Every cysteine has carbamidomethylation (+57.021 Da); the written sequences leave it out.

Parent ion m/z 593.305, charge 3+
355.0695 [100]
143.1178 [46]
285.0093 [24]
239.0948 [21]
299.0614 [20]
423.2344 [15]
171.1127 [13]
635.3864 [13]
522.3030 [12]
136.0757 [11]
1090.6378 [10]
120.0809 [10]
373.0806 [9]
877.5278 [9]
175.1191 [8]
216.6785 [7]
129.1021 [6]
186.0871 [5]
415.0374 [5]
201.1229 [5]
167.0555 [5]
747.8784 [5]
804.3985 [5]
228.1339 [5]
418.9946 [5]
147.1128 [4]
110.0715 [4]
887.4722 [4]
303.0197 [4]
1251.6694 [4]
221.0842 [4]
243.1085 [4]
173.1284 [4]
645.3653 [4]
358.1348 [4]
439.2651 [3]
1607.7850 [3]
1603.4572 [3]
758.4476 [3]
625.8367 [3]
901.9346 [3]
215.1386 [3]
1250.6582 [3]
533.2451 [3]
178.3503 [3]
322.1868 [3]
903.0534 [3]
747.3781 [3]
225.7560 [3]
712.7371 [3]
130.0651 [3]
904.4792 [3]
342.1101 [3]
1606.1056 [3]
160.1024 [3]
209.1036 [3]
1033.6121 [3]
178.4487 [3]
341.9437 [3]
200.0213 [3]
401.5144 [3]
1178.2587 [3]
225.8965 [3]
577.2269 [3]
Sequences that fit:
  GLGGQDCGGVK[GG]LVTFR, very high, 99%
Mods: a diglycine remnant of ubiquitin on K11 | Theoretical neutral mass: 1776.8941 Da | Bonds covered: 12 of 15 | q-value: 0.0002 | Protein match: Holocytochrome c-type synthase (A0A0F7SU69) | Residues the ladder does not order: G1-L2, Q5-D6, G9-V10
Identified fragments: y1 at 175.1191 | y2 at 322.1868 | y3 at 423.2344 | y4 at 522.3030 | y5 at 635.3864 | y6 at 877.5278 | y6^2+ at 439.2651 | y8 at 1033.6121 | y9 at 1090.6378 | y10 at 1250.6582 | y10^2+ at 625.8367 | y12^2+ at 747.3781 | y14 at 1607.7850 | y14^2+ at 804.3985 | b2 at 171.1127 | b3 at 228.1339 | a2 at 143.1178 | int(GGQ) at 243.1085 | int(GGQD) at 358.1348 | immonium F at 120.0809 | y12^2+ M+1 at 747.8784 | y10 M+1 at 1251.6694

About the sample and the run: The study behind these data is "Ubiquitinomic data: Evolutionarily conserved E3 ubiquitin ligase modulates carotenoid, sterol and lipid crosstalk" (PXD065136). The sample under study is from Phaffia rhodozyma. Experimental condition: strain: CBS 6938; material: cells; time: 12 h culture; extract: K-ε-GG ubiquitin remnant peptide enrichment. Proteolysis was carried out with trypsin. Fragmentation by HCD; spectra measured on Q Exactive HF-X.